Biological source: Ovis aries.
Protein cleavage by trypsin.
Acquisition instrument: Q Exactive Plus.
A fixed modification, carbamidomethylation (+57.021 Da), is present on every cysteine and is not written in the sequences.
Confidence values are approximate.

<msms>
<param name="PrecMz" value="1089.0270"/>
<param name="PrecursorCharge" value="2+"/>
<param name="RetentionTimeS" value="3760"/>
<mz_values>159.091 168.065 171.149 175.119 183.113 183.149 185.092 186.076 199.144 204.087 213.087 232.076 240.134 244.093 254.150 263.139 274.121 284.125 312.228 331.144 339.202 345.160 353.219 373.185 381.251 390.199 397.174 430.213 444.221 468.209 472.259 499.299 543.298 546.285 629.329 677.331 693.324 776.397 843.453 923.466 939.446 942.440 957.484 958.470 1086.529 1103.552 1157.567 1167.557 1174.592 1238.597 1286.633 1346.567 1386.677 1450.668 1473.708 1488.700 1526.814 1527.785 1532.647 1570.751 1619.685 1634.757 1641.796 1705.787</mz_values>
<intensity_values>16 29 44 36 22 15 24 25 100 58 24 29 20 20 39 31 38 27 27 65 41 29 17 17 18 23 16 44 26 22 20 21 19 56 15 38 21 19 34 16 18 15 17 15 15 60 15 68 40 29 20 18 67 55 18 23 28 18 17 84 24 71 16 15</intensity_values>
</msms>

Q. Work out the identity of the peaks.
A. 171.149 a2, 199.144 b2, 284.125 int(PDA), 312.228 b3, 345.160 int(ICA), 390.199 y3, 397.174 int(PSPD), 468.209 int(PSPDA), 472.259 b4, 543.298 b5, 546.285 y5, 677.331 y6, 776.397 y7, 923.466 y8, 1103.552 y10-CH4SO, 1167.557 y10, 1174.592 y11-CH4SO, 1238.597 y11, 1386.677 y13-CH4SO, 1450.668 y13, 1473.708 y14-CH4SO, 1570.751 y15-CH4SO, 1634.757 y15, 1641.796 y16-CH4SO, 1705.787 y16

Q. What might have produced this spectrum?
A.
1. VVICAPSPDAPM(+15.99)FVMGVNEK: 0.98